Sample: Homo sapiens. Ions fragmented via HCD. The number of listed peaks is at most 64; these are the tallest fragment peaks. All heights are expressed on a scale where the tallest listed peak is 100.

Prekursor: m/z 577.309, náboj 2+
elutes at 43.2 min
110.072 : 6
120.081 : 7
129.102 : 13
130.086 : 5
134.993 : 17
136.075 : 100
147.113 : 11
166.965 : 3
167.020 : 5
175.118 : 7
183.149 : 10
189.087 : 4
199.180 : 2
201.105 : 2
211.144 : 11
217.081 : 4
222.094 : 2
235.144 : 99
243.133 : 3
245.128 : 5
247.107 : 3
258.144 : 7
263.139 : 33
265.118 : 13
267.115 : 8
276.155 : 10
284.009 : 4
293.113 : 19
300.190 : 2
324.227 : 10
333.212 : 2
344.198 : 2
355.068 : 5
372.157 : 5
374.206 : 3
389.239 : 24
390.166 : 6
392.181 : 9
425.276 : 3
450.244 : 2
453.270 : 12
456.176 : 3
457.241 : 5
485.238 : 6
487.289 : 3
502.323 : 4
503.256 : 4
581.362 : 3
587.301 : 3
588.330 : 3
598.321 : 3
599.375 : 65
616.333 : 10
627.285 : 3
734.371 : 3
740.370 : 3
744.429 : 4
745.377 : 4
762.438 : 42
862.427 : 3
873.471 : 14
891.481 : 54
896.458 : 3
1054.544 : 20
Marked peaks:
y1 +K	147.113
y2 +E	276.155
y3 +L	389.239
y4 +I	502.323
y5 +P	599.375
y5^2	300.190
y6 +Y	762.438
y7 +E	891.481
y8 +Y	1054.544
b2 +VY	263.139
b3 +E	392.181
y1-H2O	129.102
y1-NH3	130.086
y2-H2O	258.144
y5-H2O	581.362
y6-H2O	744.429
y7-H2O	873.471
b2-H2O	245.128
a2	235.144
PI-CO internal	183.149
PI internal	211.144
LE internal	243.133
YE-CO internal	265.118
YE internal	293.113
PIL internal	324.227
EYP-H2O internal	372.157
YPI internal	374.206
EYP internal	390.166
PILE internal	453.270
YEY internal	456.176
YPIL internal	487.289
imm. Y	136.075
Match: VYEYPILEK, probability 0.99
Elemental formula: C56H84N10O16
Explained intensity: 81%
Cleavages seen: 8 of 8
From protein: Rap guanine nucleotide exchange factor 5 (RAPGEF5, Q92565)
Residues: 183-191
Observed mass: 1152.603 Da
Order not fixed by the main ion series: none